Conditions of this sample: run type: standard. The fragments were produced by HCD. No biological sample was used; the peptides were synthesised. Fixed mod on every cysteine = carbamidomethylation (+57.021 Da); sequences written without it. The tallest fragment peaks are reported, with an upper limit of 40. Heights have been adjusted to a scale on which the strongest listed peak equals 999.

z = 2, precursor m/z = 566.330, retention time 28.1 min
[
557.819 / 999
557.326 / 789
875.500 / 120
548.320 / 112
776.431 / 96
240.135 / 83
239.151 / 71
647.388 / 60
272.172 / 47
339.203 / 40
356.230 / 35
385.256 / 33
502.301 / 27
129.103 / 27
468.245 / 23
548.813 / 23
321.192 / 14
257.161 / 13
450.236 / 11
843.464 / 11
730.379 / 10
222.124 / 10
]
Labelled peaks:
m/z 239.151: b2-18
m/z 240.135: b2-17
m/z 257.161: b2
m/z 272.172: y2
m/z 339.203: b3-17
m/z 356.230: b3
m/z 385.256: y3
m/z 468.245: b4-17
m/z 502.301: y8^2
m/z 548.320: y4
m/z 557.326: precursor-18^2
m/z 557.819: precursor-17^2
m/z 647.388: y5
m/z 730.379: b6-17
m/z 776.431: y6
m/z 843.464: b7-17
m/z 875.500: y7
Proposed sequence: QKVEVYLPR
Posterior probability: 99%
Elemental formula: C52H86N14O14; Matched intensity: 97%; Precursor neutral mass: 1130.645 Da